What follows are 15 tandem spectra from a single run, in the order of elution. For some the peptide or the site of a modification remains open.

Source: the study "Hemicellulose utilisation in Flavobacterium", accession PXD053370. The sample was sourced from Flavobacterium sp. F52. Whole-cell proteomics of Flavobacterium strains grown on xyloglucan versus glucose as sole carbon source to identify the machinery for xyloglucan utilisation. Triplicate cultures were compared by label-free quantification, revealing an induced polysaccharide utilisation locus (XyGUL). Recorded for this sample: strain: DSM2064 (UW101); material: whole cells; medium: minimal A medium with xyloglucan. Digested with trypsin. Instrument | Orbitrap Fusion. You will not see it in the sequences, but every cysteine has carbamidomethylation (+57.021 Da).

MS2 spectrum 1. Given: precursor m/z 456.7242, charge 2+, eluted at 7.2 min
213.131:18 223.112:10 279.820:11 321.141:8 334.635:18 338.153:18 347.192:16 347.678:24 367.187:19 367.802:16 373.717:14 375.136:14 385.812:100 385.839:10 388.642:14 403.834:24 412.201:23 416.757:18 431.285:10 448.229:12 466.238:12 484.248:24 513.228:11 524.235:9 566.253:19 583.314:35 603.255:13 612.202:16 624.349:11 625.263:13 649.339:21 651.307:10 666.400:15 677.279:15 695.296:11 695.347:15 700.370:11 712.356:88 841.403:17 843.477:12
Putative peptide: AEEVHEAK [99%]
Intensity explained: 37% | Neutral mass: 911.434 Da | Order taken from the database: A7-K8
Assignments:
347.19: y3
347.68: y6-18^2
412.20: y7-18^2
466.24: y4-18
484.25: y4
566.25: b5
583.31: y5
677.28: b6-18
695.30: b6
712.36: y6
841.40: y7

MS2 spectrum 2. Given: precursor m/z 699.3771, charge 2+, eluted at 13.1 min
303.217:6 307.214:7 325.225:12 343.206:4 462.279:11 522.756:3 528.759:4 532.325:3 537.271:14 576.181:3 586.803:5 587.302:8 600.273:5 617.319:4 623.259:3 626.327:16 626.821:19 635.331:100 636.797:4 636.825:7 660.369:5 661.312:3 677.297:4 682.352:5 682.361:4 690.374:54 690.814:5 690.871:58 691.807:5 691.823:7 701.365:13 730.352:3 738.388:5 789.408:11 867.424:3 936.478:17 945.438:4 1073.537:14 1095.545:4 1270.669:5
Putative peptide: KPVHFEEIDRK [99%]
Intensity explained: 79% | Neutral mass: 1396.740 Da | Order taken from the database: I8-D9
Assignments:
303.22: y2
307.21: b3-18
325.23: b3
462.28: b4
528.76: y8-17^2
537.27: y8^2
586.80: y9^2
617.32: b10-18^2
626.33: b10^2
626.82: y10-17^2
635.33: y10^2
660.37: y5
690.37: p-18^2
690.87: p-17^2
738.39: b6
789.41: y6
867.42: b7
936.48: y7
1073.54: y8
1095.55: b9

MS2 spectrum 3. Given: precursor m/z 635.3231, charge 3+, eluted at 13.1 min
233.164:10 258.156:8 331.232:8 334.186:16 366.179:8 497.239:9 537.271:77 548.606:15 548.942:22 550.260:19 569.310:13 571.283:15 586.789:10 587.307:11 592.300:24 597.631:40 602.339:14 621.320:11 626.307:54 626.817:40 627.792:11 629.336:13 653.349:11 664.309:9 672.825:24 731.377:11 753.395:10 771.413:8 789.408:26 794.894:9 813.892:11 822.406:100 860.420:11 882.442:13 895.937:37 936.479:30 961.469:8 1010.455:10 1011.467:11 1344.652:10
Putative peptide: LFGGGKPNATTEENKANR [90%]
Intensity explained: 44% | Neutral mass: 1902.947 Da | Order taken from the database: G3-K6, P7-N8, A9-T10, N14-R18
Assignments:
233.16: a2
548.61: y16^3
548.94: y16^3 iso1
587.31: b12^2
597.63: y17^3
602.34: y5
664.31: y12-17^2
672.83: y12^2
731.38: y6
753.40: b8-18
771.41: b8
813.89: y16-17^2
822.41: y16^2
860.42: y7
895.94: y17^2
961.47: y8
1344.65: y12

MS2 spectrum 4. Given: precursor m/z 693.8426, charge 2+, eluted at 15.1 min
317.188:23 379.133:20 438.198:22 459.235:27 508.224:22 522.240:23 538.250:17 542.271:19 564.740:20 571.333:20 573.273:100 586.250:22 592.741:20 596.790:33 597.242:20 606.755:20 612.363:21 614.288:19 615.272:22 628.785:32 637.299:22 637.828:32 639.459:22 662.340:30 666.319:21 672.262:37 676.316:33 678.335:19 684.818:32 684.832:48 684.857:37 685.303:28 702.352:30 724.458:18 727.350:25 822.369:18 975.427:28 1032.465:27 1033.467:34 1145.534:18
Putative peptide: LQLGTM(ox)ETANHR [90%]
Intensity explained: 33% | Neutral mass: 1385.671 Da | Order taken from the database: T5-M6, E7-R12
Assignments:
508.22: y9-17^2
573.27: y10^2
628.79: y11-17^2
637.30: y11^2
684.83: p-18^2
727.35: y6
975.43: y8
1032.47: y9
1033.47: y9 iso1
1145.53: y10

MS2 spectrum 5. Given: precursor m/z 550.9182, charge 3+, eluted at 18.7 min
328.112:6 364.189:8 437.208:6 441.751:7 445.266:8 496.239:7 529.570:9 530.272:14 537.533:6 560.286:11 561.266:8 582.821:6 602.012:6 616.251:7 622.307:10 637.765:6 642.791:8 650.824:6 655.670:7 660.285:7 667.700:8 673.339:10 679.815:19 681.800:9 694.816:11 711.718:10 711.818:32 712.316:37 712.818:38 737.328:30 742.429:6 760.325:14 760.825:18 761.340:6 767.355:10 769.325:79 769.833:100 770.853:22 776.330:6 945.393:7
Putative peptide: IDDWEM(ox)REDVQAK [90%]
Intensity explained: 57% | Neutral mass: 1649.733 Da | Order taken from the database: D3-W4, E5-K13
Assignments:
561.27: y9^2
679.82: y11-64^2
711.82: y11^2
712.32: y11^2 iso1
712.82: y11^2 iso2
760.33: y12-18^2
760.83: y12-17^2
769.33: y12^2
769.83: y12^2 iso1
945.39: b7-17

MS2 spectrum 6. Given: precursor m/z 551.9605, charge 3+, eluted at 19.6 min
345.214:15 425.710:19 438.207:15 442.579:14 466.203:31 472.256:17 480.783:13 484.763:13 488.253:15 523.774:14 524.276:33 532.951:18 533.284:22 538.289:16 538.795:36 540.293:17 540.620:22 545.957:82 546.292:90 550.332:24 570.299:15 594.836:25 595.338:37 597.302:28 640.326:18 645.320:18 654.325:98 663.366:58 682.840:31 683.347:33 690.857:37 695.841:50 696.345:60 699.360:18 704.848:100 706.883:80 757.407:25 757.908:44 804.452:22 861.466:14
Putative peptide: AKFNQVKDDFNTVK [70%]
Neutral mass: 1652.860 Da
Assignments:
523.77: b9^2
524.28: y9-18^2
533.28: y9^2
545.96: p-18^3
546.29: p-17^3
597.30: b10^2
645.32: b11-18^2
654.33: b11^2
695.84: b12-18^2
696.35: b12-18^2 iso1
704.85: b12^2

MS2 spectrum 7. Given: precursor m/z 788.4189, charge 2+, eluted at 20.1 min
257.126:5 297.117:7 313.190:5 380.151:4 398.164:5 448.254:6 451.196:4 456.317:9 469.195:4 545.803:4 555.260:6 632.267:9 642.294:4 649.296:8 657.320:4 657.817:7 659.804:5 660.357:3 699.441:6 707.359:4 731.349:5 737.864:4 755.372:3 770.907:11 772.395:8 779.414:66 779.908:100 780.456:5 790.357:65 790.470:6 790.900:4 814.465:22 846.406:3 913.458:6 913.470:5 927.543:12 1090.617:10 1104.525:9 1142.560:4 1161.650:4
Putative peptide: QQGTAYIDDKPIVK [99%]
Intensity explained: 60% | Neutral mass: 1574.823 Da | Order taken from the database: G3-T4, D9-K10, P11-K14
Assignments:
257.13: b2
297.12: b3-17
398.16: b4-17
456.32: y4
469.20: b5-17
545.80: y9^2
632.27: b6-17
649.30: b6
657.32: b12-17^2
660.36: y12^2
699.44: y6
779.41: p-18^2
779.91: p-17^2
814.47: y7
927.54: y8
1090.62: y9
1161.65: y10

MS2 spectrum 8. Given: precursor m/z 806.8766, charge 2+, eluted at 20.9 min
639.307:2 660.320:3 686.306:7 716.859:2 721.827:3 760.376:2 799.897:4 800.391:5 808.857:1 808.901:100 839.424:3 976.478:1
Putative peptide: GIAPDSNTETYVAM(ox)K [60%]
Neutral mass: 1611.739 Da
Assignments:
686.31: y12^2
721.83: y13^2

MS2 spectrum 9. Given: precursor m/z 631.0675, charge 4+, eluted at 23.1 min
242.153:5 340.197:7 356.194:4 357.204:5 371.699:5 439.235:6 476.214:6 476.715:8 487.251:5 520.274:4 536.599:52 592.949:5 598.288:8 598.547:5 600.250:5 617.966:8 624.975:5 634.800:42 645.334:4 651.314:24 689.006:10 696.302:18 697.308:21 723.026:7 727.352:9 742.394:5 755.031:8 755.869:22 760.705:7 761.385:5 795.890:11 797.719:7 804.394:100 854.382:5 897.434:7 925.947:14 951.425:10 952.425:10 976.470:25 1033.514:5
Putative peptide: LQNTITGWPGGKPNAEDANRPER [99%]
Intensity explained: 66% | Neutral mass: 2520.241 Da | Order taken from the database: L1-Q2, T6-G7, G11-K12, P13-D17, N19-R23
Assignments:
340.20: int(KPN)
356.19: b3
371.70: y6^2
536.60: y15^3
634.80: y11^2
651.31: y18^3
689.01: y19^3
727.35: y13^2
742.39: y6
755.87: y14^2
760.71: y21^3
795.89: y15-17^2
804.39: y15^2
897.43: y16^2
925.95: b18^2
976.47: y18^2

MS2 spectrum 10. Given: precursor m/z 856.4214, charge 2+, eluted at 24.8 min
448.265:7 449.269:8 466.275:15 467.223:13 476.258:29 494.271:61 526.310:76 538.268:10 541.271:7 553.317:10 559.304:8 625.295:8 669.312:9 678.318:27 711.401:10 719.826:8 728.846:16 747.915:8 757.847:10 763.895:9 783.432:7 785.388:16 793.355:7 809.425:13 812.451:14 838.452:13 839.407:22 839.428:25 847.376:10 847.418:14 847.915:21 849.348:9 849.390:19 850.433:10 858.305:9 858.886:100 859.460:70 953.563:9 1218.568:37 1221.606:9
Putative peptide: AAITHPAFDEAENAVR [90%]
Intensity explained: 34% | Neutral mass: 1710.828 Da | Order taken from the database: P6-F8, D9-A14, V15-R16
Assignments:
466.28: a5
476.26: b5-18
494.27: b5
669.31: y12-18^2
678.32: y12^2
719.83: b14^2
728.85: y13^2
785.39: y14^2
809.43: b8
847.42: p-18^2
847.92: p-17^2
1218.57: y11

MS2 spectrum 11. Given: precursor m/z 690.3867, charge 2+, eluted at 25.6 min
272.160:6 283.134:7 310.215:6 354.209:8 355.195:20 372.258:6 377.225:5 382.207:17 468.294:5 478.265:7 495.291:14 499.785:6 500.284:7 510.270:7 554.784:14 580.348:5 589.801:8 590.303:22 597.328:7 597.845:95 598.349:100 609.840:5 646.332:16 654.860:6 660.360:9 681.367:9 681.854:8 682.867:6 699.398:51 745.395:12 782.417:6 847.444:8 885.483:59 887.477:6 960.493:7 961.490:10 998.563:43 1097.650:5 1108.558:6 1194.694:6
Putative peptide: ANPVLWTPEKPK [99%]
Intensity explained: 71% | Neutral mass: 1378.759 Da | Order taken from the database: P8-E9, K10-K12
Assignments:
355.20: int(PEK)
372.26: y3
382.21: b4
478.27: b5-17
495.29: b5
499.79: y8^2
500.28: int(VLWT)
580.35: y5-18
597.85: y10^2
598.35: y5
654.86: y11^2
681.37: b6
699.40: y6
782.42: b7
885.48: y7
998.56: y8
1097.65: y9
1194.69: y10

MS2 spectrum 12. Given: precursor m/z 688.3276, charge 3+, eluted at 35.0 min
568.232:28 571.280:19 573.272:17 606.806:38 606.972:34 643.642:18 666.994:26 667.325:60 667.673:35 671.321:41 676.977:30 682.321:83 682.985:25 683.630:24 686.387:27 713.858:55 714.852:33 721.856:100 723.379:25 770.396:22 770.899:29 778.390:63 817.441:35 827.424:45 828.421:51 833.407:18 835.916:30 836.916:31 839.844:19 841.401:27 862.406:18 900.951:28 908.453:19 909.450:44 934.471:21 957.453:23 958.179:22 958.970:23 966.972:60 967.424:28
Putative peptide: M(ox)DFNLTEEHLMIQQAAR [85%] / MDFNLTEEHLM(ox)IQQAAR [5%]
The fragments leave the site open.
Intensity explained: 30% | Neutral mass: 2061.961 Da | Order taken from the database: M1-D2, T6-L10, I12-R17
Assignments, assuming the first:
666.99: p-64^3
667.33: p-64^3 iso1
682.32: p-18^3
686.39: y6
713.86: y12^2
770.40: y13^2
770.90: y13^2 iso1
817.44: y7
827.42: y14^2
900.95: y15^2

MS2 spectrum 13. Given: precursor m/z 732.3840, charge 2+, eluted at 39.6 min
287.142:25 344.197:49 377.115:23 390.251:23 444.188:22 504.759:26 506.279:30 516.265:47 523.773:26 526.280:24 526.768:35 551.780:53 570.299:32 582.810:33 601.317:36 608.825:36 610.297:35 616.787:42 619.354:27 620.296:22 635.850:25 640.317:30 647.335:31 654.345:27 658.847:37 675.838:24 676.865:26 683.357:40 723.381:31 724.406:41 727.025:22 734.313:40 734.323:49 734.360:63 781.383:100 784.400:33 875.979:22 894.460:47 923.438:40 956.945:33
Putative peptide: FTLAHIGSFLSDR [90%]
Intensity explained: 30% | Neutral mass: 1462.753 Da | Order taken from the database: T2-L3, G7-R13
Assignments:
344.20: b3-18
516.27: y9^2
551.78: y10^2
570.30: b5
620.30: y5-17
658.85: y12^2
723.38: p-18^2
781.38: y7
894.46: y8

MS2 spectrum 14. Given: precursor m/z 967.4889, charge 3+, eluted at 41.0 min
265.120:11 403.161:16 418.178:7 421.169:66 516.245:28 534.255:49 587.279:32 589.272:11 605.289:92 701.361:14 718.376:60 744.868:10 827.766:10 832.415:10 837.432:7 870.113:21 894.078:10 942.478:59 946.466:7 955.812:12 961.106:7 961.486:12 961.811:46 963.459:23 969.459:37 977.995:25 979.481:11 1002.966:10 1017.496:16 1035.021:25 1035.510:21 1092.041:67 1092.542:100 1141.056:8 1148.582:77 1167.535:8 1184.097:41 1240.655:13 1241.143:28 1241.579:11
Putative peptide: EYQLAINNAPNALHGGPQGYFNVVWK [90%]
Intensity explained: 79% | Neutral mass: 2899.445 Da | Order taken from the database: E1-Y2, P10-L13, H14-K26
Assignments:
265.12: a2
403.16: b3-18
421.17: b3
516.25: b4-18
534.26: b4
587.28: b5-18
605.29: b5
718.38: b6
744.87: y13^2
832.42: b7
870.11: y24^3
942.48: y17^2
946.47: b8
961.49: p-18^3
961.81: p-17^3
978.00: y18^2
1017.50: b9
1035.02: y19^2
1092.04: y20^2
1092.54: y20^2 iso1
1148.58: y21^2
1184.10: y22^2
1240.66: y23^2

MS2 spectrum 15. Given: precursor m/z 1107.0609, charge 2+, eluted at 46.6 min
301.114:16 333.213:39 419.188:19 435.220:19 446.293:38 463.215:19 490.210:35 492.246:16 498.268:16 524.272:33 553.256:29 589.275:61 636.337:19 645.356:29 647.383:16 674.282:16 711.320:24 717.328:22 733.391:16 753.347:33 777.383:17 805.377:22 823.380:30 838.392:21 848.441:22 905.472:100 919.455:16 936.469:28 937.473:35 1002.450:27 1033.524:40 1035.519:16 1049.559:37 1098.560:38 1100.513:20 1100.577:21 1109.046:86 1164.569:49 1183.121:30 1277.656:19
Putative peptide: STTEAVYALLMQGTDWLSVK [99%]
Intensity explained: 49% | Neutral mass: 2212.107 Da | Order taken from the database: S1-A5, Y7-A8, T14-W16, S18-K20
Assignments:
333.21: y3
446.29: y4
463.22: int(EAVY)
490.21: b5
589.28: b6
805.38: b8-18
823.38: b8
848.44: y7
905.47: y8
936.47: b9
1033.52: y9
1049.56: b10
1098.56: p-17^2
1164.57: y10
1277.66: y11